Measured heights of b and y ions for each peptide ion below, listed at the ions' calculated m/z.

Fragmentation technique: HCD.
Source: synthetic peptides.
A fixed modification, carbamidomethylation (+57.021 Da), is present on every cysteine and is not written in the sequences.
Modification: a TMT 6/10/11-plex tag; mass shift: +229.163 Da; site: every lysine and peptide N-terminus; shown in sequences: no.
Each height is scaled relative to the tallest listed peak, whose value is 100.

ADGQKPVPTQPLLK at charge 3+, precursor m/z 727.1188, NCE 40
mz:301.207, y:10, assignment:b1
mz:350.252, y:3, assignment:y4++
mz:376.276, y:52, assignment:y1
mz:416.234, y:38, assignment:b2
mz:473.256, y:7, assignment:b3
mz:479.790, y:60, assignment:b5++
mz:489.360, y:42, assignment:y2
mz:528.316, y:25, assignment:b6++
mz:577.850, y:58, assignment:b7++
mz:601.314, y:21, assignment:b4
mz:602.444, y:16, assignment:y3
mz:626.377, y:2, assignment:b8++
mz:676.901, y:12, assignment:b9++
mz:699.497, y:100, assignment:y4
mz:740.930, y:17, assignment:b10++
mz:789.456, y:2, assignment:b11++
mz:790.021, y:2, assignment:y10++
mz:827.555, y:6, assignment:y5
mz:845.998, y:3, assignment:b12++
mz:882.561, y:3, assignment:y12++
mz:902.540, y:1, assignment:b13++
mz:928.603, y:6, assignment:y6
mz:940.074, y:1, assignment:y13++
mz:958.572, y:17, assignment:b5
mz:1025.656, y:36, assignment:y7
mz:1055.625, y:5, assignment:b6
mz:1124.724, y:2, assignment:y8
mz:1154.693, y:12, assignment:b7
mz:1221.777, y:8, assignment:y9
mz:1352.794, y:2, assignment:b9
mz:1480.852, y:2, assignment:b10

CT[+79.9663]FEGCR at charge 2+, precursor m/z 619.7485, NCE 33
mz:175.119, y:44, assignment:y1
mz:335.150, y:7, assignment:y2
mz:390.201, y:27, assignment:b1
mz:392.171, y:78, assignment:y3
mz:521.214, y:13, assignment:y4
mz:668.282, y:100, assignment:y5
mz:847.326, y:20, assignment:b4

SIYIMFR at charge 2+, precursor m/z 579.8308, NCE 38
mz:175.119, y:92, assignment:y1
mz:317.202, y:30, assignment:b1
mz:322.187, y:7, assignment:y2
mz:365.191, y:1, assignment:y5++
mz:430.286, y:37, assignment:b2
mz:453.228, y:9, assignment:y3
mz:566.312, y:10, assignment:y4
mz:593.350, y:100, assignment:b3
mz:706.434, y:88, assignment:b4
mz:729.375, y:19, assignment:y5
mz:837.474, y:50, assignment:b5
mz:842.459, y:15, assignment:y6
mz:984.543, y:11, assignment:b6

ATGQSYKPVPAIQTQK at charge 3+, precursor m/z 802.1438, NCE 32
mz:301.207, y:10, assignment:b1
mz:376.276, y:15, assignment:y1
mz:402.255, y:5, assignment:b2
mz:459.276, y:3, assignment:b3
mz:504.334, y:11, assignment:y2
mz:507.811, y:13, assignment:y7++
mz:587.335, y:5, assignment:b4
mz:597.848, y:87, assignment:b7++
mz:605.382, y:20, assignment:y3
mz:605.871, y:1, assignment:y9++
mz:646.374, y:12, assignment:b8++
mz:674.367, y:6, assignment:b5
mz:695.908, y:100, assignment:b9++
mz:733.441, y:20, assignment:y4
mz:744.435, y:2, assignment:b10++
mz:779.953, y:22, assignment:b11++
mz:784.500, y:8, assignment:y10++
mz:836.495, y:13, assignment:b12++
mz:837.430, y:6, assignment:b6
mz:846.525, y:11, assignment:y5
mz:866.032, y:3, assignment:y11++
mz:900.525, y:9, assignment:b13++
mz:909.548, y:3, assignment:y12++
mz:917.562, y:5, assignment:y6
mz:951.048, y:3, assignment:b14++
mz:1002.088, y:4, assignment:y14++
mz:1014.615, y:57, assignment:y7
mz:1015.078, y:3, assignment:b15++
mz:1052.612, y:7, assignment:y15++
mz:1113.683, y:2, assignment:y8
mz:1194.688, y:6, assignment:b7
mz:1210.736, y:21, assignment:y9
mz:1390.809, y:5, assignment:b9

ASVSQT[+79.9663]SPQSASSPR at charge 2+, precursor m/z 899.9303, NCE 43
mz:175.119, y:25, assignment:y1
mz:272.172, y:43, assignment:y2
mz:301.207, y:58, assignment:b1
mz:359.204, y:14, assignment:y3
mz:388.239, y:100, assignment:b2
mz:446.236, y:14, assignment:y4
mz:487.308, y:47, assignment:b3
mz:517.273, y:15, assignment:y5
mz:574.340, y:40, assignment:b4
mz:604.305, y:11, assignment:y6
mz:702.398, y:26, assignment:b5
mz:829.416, y:43, assignment:y8
mz:916.448, y:34, assignment:y9

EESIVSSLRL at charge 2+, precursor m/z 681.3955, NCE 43
mz:132.102, y:18, assignment:y1
mz:288.203, y:19, assignment:y2
mz:359.213, y:52, assignment:b1
mz:401.287, y:8, assignment:y3
mz:488.255, y:38, assignment:b2
mz:488.319, y:6, assignment:y4
mz:575.287, y:80, assignment:b3
mz:615.848, y:22, assignment:b9++
mz:674.420, y:15, assignment:y6
mz:688.371, y:100, assignment:b4
mz:787.440, y:37, assignment:b5
mz:961.504, y:12, assignment:b7
mz:1003.578, y:18, assignment:y9